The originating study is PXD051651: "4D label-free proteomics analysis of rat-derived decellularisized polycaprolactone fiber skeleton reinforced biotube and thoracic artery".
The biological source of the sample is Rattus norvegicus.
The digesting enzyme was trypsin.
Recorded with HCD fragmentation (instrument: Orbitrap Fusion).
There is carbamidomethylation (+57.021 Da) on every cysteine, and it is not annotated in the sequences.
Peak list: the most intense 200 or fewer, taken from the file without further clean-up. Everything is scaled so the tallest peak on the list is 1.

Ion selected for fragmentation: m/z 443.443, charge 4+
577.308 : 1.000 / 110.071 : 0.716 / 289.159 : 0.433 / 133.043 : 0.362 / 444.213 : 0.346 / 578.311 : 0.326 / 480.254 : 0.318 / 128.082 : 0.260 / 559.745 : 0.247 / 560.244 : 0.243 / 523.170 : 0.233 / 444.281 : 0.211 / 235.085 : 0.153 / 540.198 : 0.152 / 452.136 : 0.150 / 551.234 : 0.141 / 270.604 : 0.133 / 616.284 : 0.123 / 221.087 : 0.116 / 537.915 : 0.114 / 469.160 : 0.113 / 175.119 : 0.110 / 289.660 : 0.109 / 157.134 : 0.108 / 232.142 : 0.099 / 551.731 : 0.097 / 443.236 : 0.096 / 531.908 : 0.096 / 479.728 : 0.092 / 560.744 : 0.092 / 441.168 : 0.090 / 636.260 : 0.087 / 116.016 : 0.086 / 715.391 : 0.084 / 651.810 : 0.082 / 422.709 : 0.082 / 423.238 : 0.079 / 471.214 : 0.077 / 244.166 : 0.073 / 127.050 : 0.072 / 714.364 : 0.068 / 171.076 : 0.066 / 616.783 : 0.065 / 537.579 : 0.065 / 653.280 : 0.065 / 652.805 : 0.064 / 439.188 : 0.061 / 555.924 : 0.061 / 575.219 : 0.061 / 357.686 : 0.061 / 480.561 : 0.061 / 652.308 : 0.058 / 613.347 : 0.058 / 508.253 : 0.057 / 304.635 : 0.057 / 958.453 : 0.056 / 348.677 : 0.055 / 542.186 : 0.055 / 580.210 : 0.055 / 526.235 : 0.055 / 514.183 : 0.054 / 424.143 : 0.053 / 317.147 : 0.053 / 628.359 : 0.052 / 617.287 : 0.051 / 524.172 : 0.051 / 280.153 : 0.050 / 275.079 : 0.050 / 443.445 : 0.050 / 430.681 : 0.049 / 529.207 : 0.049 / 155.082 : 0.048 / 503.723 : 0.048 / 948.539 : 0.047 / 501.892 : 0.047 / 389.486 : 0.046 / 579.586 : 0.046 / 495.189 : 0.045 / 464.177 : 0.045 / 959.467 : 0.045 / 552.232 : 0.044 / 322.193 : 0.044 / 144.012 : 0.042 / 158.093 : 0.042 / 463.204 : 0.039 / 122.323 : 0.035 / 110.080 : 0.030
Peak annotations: none
Best hit: no peptide assigned
Neutral mass: 1769.743 Da